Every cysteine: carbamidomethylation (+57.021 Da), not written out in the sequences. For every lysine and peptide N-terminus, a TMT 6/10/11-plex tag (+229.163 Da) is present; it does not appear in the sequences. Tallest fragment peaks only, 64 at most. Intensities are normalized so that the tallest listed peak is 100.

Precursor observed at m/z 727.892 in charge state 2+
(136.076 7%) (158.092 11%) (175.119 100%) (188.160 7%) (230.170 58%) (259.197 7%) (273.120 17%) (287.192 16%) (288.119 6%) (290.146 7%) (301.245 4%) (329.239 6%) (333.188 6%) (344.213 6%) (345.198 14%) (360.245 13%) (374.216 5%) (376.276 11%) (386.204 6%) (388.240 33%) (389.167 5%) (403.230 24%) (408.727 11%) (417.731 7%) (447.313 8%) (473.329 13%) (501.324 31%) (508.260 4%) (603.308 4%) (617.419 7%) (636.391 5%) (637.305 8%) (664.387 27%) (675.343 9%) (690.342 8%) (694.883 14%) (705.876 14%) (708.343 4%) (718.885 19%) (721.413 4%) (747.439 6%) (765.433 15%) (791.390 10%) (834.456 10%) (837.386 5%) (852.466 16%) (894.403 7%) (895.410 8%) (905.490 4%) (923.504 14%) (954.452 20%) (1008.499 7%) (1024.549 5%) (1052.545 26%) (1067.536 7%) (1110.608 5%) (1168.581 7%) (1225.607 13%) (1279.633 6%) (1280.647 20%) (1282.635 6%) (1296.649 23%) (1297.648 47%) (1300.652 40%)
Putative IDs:
#1 GTIYTSAEIDR (probable, 90%)
PTMs: only the fixed ones | Elemental formula: C60[13C]4H104N15[15N]O22 | Backbone bonds with an ion: 10 of 10 | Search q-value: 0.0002 | Protein: Protocadherin Fat 4 (Fat4, Q2PZL6) | Location: 1476-1486 | Precursor neutral mass: 1453.769 Da | Stretches of unproven order: none
Ions assigned:
(136.076 7%)[Y immonium] (158.092 11%)[y(1)-NH3] (175.119 100%)[y(1)] (188.160 7%)[unassigned] (230.170 58%)[cleaved tag] (259.197 7%)[a(1)] (273.120 17%)[y(2)-NH3] (287.192 16%)[b(1)] (288.119 6%)[int. SAE] (290.146 7%)[y(2)] (301.245 4%)[unassigned] (329.239 6%)[unassigned] (333.188 6%)[unassigned] (344.213 6%)[unassigned] (345.198 14%)[unassigned] (360.245 13%)[a(2)] (374.216 5%)[unassigned] (376.276 11%)[unassigned] (386.204 6%)[y(3)-NH3] (388.240 33%)[b(2)] (389.167 5%)[int. TSAE] (403.230 24%)[y(3)] (408.727 11%)[unassigned] (417.731 7%)[unassigned] (447.313 8%)[unassigned] (473.329 13%)[a(3)] (501.324 31%)[b(3)] (508.260 4%)[unassigned] (603.308 4%)[y(5)] (617.419 7%)[unassigned] (636.391 5%)[a(4)] (637.305 8%)[unassigned] (664.387 27%)[b(4)] (675.343 9%)[unassigned] (690.342 8%)[y(6)] (694.883 14%)[unassigned] (705.876 14%)[unassigned] (708.343 4%)[unassigned] (718.885 19%)[precursor-H2O^2] (721.413 4%)[unassigned] (747.439 6%)[unassigned] (765.433 15%)[b(5)] (791.390 10%)[y(7)] (834.456 10%)[b(6)-H2O] (837.386 5%)[unassigned] (852.466 16%)[b(6)] (894.403 7%)[unassigned] (895.410 8%)[unassigned] (905.490 4%)[b(7)-H2O] (923.504 14%)[b(7)] (954.452 20%)[y(8)] (1008.499 7%)[unassigned] (1024.549 5%)[a(8)] (1052.545 26%)[b(8)] (1067.536 7%)[y(9)] (1110.608 5%)[unassigned] (1168.581 7%)[y(10)] (1225.607 13%)[unassigned] (1279.633 6%)[unassigned] (1280.647 20%)[b(10)] (1282.635 6%)[unassigned] (1296.649 23%)[unassigned] (1297.648 47%)[unassigned] (1300.652 40%)[unassigned]

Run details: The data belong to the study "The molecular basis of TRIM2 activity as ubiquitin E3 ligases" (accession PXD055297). Organisms in this study: Homo sapiens and Mus musculus. Sample conditions: method: TMT isobaric labelling, high pH reversed-phase fractionation, nanoLC-MS/MS DDA; fraction: fraction 7. Peptides were produced with trypsin as the protease. Ions fragmented via HCD.